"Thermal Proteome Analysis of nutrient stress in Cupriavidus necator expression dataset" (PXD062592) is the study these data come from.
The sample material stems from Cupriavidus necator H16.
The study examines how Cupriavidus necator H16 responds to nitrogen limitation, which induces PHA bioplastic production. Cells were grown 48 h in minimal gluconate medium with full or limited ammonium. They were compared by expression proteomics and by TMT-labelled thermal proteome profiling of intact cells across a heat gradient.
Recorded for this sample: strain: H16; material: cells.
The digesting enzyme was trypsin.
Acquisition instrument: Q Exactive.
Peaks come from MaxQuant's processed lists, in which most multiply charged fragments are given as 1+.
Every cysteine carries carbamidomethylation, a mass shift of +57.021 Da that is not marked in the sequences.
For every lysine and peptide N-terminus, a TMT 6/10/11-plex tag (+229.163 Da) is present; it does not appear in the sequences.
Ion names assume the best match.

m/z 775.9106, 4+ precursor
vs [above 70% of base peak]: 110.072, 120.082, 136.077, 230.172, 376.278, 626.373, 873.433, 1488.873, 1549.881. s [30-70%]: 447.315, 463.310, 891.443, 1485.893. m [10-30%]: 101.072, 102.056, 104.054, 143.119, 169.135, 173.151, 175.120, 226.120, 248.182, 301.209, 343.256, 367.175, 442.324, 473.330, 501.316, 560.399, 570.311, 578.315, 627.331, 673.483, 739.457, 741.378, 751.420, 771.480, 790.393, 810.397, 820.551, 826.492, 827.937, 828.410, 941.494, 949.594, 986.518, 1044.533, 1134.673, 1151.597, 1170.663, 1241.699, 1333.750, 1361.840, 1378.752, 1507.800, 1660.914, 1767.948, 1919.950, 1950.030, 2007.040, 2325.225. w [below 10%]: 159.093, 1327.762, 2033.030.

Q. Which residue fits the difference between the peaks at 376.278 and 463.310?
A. Between the peaks lies a gap of 87.032, matching serine (S), for which the residue mass is 87.032.

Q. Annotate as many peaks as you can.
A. immonium Q (101.072), immonium M (104.054), immonium H (110.072), immonium F (120.082), immonium Y (136.077), whole tag (230.172), b1+ (301.209), internal GTHA (367.175), y1+ (376.278), y2+ (463.310), b4+ (570.311), y3+ (626.373), b5+ (627.331), y4+ (739.457), b6+ (790.393), y5+ (826.492), b7-H2O+ (873.433), b7+ (891.443), b8-H2O+ (986.518), b9+ (1151.597), y13+ (1660.914), b17+ (1919.950), y16+ (1950.030), b18+ (2033.030)

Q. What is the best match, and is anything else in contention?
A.
- APGDGYTLFMGTIGTHAINQSLYSK (very strong, 99%)

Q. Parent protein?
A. Probable extra-cytoplasmic solute receptor (H16_B0202, Q0K4S1), residues 94 to 118.

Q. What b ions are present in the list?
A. b1, b4, b5, b6, b7, b9, b17 and b18.

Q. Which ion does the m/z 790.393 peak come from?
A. The peak at m/z 790.393 is b6+: the first 6 residues (APGDGY), charge 1+.